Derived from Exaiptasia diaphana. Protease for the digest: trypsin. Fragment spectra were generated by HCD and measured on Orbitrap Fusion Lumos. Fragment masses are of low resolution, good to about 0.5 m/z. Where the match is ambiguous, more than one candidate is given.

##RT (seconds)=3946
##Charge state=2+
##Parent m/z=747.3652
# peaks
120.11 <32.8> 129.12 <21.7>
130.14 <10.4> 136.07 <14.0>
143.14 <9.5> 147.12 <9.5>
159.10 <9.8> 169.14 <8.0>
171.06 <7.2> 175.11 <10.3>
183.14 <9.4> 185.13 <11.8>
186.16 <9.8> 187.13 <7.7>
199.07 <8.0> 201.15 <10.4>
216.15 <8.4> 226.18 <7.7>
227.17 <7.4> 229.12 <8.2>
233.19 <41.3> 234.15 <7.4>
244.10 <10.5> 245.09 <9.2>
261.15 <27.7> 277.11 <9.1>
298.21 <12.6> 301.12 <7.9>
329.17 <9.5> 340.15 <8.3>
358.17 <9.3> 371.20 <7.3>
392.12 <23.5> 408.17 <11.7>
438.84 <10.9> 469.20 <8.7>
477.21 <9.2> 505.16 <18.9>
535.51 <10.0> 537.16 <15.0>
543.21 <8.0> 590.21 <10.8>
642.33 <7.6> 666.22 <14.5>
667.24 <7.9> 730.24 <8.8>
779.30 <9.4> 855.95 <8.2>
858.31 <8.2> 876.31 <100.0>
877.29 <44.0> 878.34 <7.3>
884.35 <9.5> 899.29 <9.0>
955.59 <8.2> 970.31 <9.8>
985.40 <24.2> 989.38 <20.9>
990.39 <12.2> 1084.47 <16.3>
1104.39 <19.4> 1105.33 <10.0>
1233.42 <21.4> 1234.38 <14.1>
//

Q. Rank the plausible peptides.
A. IFEDLPIEEC(+57.02)TK
Estimated confidence: very strong, 99%

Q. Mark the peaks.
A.
mz,ion
876.31,y7
877.29,y7 isotope
233.19,a2
120.11,imm(F)
261.15,b2
129.12,y1-H2O
1233.42,y10
989.38,y8
1104.39,y9
505.16,b4
537.16,y4
666.22,y5
1234.38,y10 isotope
990.39,y8 isotope
408.17,y3
438.84,y7++
590.21,a5
1105.33,y9 isotope
147.12,y1
779.30,y6
477.21,a4
858.31,y7-H2O
667.24,y5 isotope

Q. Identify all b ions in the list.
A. b2 and b4.

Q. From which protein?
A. MACPF domain-containing protein (A0A913YFY8), residues 81 to 92; it is shared, with other genes numbering 1.

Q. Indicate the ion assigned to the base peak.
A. m/z 876.31, ion y7, the last 7 residues (PIEECTK), charge 1+.